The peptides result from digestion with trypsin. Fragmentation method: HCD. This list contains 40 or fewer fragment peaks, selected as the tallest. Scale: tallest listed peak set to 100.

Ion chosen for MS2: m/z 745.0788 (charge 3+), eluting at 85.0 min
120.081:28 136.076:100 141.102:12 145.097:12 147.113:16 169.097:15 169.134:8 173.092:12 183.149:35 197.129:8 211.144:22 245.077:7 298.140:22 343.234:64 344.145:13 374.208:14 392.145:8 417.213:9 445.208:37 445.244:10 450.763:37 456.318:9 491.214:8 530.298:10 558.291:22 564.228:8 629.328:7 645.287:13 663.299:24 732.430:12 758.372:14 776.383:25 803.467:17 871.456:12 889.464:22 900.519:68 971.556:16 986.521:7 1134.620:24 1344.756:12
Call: ATFDEVILPIYAPAEFIPVK
Match confidence: confident
Theoretical neutral mass: 2232.2082 Da
Error: +2.8 ppm
Intensity explained: 97%
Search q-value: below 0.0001
Order not shown by the fragments: A1-T2, F3-E5, E15-F16, P18-V19
Explained peaks: 120.081 = imm. F; 136.076 = imm. Y; 141.102 = AP-CO internal; 145.097 = a2; 147.113 = y1; 169.097 = AP internal; 169.134 = PV-CO internal; 173.092 = b2; 183.149 = LP-CO internal; 197.129 = PV internal; 211.144 = LP internal; 245.077 = DE internal; 298.140 = PAE internal; 343.234 = y3; 344.145 = DEV internal; 374.208 = PIY internal; 392.145 = FDE internal; 445.208 = PAEF internal; 445.244 = PIYA internal; 450.763 = y8(2+); 456.318 = y4; 491.214 = FDEV internal; 558.291 = PAEFI internal; 564.228 = b5; 645.287 = b6-H2O; 663.299 = b6; 732.430 = y6; 758.372 = b7-H2O; 776.383 = b7; 803.467 = y7; 871.456 = b8-H2O; 889.464 = b8; 900.519 = y8; 971.556 = y9; 986.521 = b9; 1134.620 = y10; 1344.756 = y12